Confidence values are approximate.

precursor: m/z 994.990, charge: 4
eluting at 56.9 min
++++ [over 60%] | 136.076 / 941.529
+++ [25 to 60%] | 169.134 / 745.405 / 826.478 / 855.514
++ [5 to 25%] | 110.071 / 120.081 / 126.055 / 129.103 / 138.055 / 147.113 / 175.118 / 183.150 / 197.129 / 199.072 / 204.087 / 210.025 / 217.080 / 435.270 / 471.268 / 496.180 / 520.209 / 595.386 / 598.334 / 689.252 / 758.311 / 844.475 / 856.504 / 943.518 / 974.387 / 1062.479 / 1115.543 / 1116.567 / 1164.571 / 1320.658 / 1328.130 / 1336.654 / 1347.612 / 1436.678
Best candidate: EVGISDYGDKLN(deam)MELSEKYKLDKESYPVFYLFR [0.70] or EVGISDYGDKLNMELSEKYKLDKESYPVFYLFR picked at isotope +1 [0.20]
Taxon: Homo sapiens
Peak assignments for the leading candidate: 136.076 Imm-Y; 941.529 y7; 745.405 y5; 169.134 int PV-CO; 471.268 y7++; 197.129 int PV; 175.118 y1; 1320.658 y10; 120.081 Imm-F; 598.334 y4; 217.080 int SE; 199.072 int SE-H2O; 844.475 y6; 435.270 y3; 1164.571 y28+++

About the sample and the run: The biological source of the sample is Homo sapiens. Sample details: material: ejaculated spermatozoa. Ions fragmented via HCD.